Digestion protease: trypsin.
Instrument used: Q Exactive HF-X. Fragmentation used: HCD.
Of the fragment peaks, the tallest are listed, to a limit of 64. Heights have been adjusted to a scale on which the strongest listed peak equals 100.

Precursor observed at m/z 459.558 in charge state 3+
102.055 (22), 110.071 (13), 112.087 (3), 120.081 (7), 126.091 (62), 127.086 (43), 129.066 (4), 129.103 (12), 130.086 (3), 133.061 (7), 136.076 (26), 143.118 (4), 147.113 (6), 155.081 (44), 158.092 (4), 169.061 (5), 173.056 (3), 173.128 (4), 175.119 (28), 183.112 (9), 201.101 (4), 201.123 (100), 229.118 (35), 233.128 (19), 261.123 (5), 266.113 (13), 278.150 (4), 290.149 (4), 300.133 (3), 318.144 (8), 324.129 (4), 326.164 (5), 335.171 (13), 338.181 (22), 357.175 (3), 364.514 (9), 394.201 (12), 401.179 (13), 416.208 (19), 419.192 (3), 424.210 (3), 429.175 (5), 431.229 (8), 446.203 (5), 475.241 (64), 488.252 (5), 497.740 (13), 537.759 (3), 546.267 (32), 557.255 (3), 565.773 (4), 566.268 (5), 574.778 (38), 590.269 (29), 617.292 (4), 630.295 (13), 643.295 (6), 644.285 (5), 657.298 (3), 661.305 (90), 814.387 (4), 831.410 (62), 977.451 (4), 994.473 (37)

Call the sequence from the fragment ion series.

The precursor ion (m/z 459.558, charge 3+) has a neutral mass of 1375.652 Da.

y-ion ladder, read starting at the C-terminus, from H2O plus a proton (19.018):
y1 175.119: +156.101 = R
y2 338.181: +163.062 = Y
y3 475.241: +137.060 = H
y4 590.269: +115.028 = D
y5 661.305: +71.036 = A
y? 831.410: +170.105 = a gap that may be A + V, or G + L/I (this step gives no order)
y? 994.473: +163.063 = Y
From the final y ion to the whole peptide (MH+): 382.19 = a gap, left open

Partial sequence: <382.19>Y<170.105>ADHYR.

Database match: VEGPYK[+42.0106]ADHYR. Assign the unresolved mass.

- VEGP: calculated 382.185, observed 382.19
- K[+42.0106]: calculated 170.106, observed 170.105
The peptide's calculated mass is 1375.652 Da.

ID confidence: 99%
Fragment assignments:
201.12  a2
661.31  y5
475.24  y3
126.09  imm. K(ac)-17
831.41  y6
155.08  int(GP)
127.09  int(GP-28)
574.78  y9(2+)
994.47  y7
229.12  b2
590.27  y4
175.12  y1
136.08  imm. Y
102.06  imm. E
338.18  y2
233.13  int(PY-28)
416.21  y6(2+)
497.74  y7(2+)
630.30  y10-18(2+)
110.07  imm. H
394.20  b7(2+)
364.51  y8(3+)
318.14  int(GPY)
431.23  int(PYK[+42.0106])
643.30  y5-18
488.25  int(GPYK[+42.0106])
261.12  int(PY)
566.27  y9-17(2+)
814.39  y6-17
143.12  imm. K(ac)
565.77  y9-18(2+)
617.29  int(PYK[+42.0106]AD)
977.45  y7-17
158.09  y1-17
324.13  int(ADH)
357.18  int(K[+42.0106]AD)
537.76  y8-17(2+)
112.09  imm. R-17